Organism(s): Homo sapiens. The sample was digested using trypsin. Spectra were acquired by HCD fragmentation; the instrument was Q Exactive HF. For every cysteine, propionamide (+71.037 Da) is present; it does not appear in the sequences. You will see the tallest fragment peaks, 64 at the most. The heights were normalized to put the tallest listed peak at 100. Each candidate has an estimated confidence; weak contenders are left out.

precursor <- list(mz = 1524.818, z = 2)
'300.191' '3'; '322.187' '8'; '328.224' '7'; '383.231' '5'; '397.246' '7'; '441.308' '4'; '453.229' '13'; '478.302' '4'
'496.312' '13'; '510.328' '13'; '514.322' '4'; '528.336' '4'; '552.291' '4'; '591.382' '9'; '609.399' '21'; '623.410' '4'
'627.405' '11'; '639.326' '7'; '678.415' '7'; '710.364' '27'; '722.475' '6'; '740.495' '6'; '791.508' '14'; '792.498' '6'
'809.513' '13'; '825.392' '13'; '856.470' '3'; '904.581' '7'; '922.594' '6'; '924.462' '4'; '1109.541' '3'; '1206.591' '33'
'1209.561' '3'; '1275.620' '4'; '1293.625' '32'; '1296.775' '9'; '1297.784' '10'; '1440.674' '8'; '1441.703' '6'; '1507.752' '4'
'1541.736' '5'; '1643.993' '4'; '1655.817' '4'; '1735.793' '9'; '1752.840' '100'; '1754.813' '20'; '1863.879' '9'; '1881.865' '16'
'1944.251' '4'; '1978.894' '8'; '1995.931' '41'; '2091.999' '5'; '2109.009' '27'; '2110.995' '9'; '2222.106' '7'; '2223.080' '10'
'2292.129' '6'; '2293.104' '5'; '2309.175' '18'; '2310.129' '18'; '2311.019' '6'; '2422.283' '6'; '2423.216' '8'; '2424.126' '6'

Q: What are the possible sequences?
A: TILLSVISLLNEPNTFSPANVDASVMFR, probability 0.99

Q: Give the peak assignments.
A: internal LSV at 300.191, y2 at 322.187, b3 at 328.224, b4 at 441.308, y3 at 453.229, b5-H2O at 510.328, b5 at 528.336, y4 at 552.291, b6-H2O at 609.399, b6 at 627.405, y5 at 639.326, y6 at 710.364, b7-H2O at 722.475, b7 at 740.495, b8-H2O at 809.513, y7 at 825.392, b9-H2O at 922.594, y8 at 924.462, y10 at 1109.541, y11 at 1206.591, y12-H2O at 1275.620, y12 at 1293.625, b12 at 1296.775, b12 iso1 at 1297.784, y13 at 1440.674, y14 at 1541.736, y16-NH3 at 1735.793, y16 at 1752.840, y17-H2O at 1863.879, y17 at 1881.865, y18-NH3 at 1978.894, y18 at 1995.931, y19-NH3 at 2091.999, y19 at 2109.009, y20 at 2222.106, y21-NH3 at 2292.129

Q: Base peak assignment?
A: m/z 1752.840 is due to y16, that is, the last 16 residues (PNTFSPANVDASVMFR), charge 1+.

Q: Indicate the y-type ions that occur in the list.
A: y2, y3, y4, y5, y6, y7, y8, y10, y11, y12, y13, y14, y16, y17, y18, y19 and y20.

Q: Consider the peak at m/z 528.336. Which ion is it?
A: m/z 528.336 represents b5, namely the first 5 residues (TILLS), charge 1+.

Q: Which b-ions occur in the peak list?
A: b3, b4, b5, b6, b7 and b12.